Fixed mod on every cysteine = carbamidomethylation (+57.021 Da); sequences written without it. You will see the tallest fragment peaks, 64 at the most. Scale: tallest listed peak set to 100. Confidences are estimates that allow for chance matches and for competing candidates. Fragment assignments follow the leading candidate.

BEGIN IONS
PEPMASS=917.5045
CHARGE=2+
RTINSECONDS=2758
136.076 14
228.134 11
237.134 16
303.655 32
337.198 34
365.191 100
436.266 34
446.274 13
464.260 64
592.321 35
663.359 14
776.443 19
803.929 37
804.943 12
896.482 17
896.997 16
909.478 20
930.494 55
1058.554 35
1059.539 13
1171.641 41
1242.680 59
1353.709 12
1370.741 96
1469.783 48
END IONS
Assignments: 446.27 y_4; 930.49 y_9; 1058.55 y_10 +Q; 1171.64 y_11 +L; 1242.68 y_12 +A; 1370.74 y_13 +Q; 1469.78 y_14 +V; 803.93 y_15^2 +H; 228.13 b_3 +AGV; 365.19 b_4 +H; 464.26 b_5 +V; 592.32 b_6 +Q; 663.36 b_7 +A; 776.44 b_8 +L; 1353.71 y_13-NH3; 337.20 a_4; 436.27 a_5; 237.13 internal VH
Best candidate: AGVHVQALQGALNEAISR
Confidence in the match: 0.90
Elemental formula: C78H132N26O25
Mass error: +4.8 ppm
Cleavages seen: 8 of 17
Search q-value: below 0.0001
Observed mass: 1832.994 Da

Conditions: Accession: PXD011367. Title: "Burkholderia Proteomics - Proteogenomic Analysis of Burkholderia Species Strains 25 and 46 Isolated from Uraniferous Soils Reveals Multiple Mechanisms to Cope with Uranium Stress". Organism: Burkholderia sp. H5.7(2011). Enzyme used for proteolysis: trypsin. MS used: Q Exactive.